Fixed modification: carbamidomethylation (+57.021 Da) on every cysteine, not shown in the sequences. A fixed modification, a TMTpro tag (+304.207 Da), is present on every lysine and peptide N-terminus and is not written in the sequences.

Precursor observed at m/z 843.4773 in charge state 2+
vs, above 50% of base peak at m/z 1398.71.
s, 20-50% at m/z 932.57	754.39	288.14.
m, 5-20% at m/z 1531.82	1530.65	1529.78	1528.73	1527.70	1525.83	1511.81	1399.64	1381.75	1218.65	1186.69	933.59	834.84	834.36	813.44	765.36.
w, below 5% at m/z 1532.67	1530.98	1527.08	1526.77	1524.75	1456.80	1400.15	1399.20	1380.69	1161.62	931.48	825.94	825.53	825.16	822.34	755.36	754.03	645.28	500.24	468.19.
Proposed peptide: YGNDKPDLR [0.99]
Modifications: only the fixed ones
Formula: C62[13C]14H122N16[15N]4O22
Mass error: +0.4 ppm
Matched intensity: 66%
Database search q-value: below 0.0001
Source protein: Aspartate--tRNA ligase (aspS, A0A291QBJ1)
Position in protein: 286-294
Species: Streptomyces formicae
Precursor neutral mass: 1684.940 Da
Peaks accounted for: b7 = 1398.71, y5 = 932.57, b4 = 754.39, y2 = 288.14, y8 = 1218.65, b5 = 1186.69, precursor-18(2+) = 834.36, b7-17 = 1381.75, b8 = 1511.81, y5 isotope = 933.59, b4 isotope = 755.36, b1 = 468.19, y4 = 500.24, y7 = 1161.62, b7-18 = 1380.69

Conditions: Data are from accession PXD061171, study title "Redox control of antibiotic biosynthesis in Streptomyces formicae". The sample derives from Streptomyces formicae. The sample: material: whole-cell biomass; medium: SFM agar; time: 5 days growth. Protein digestion was performed with trypsin. For these measurements the instrument was Orbitrap Eclipse and fragmentation was done by CID. Fragments were measured at unit resolution, so match them within 0.5 m/z.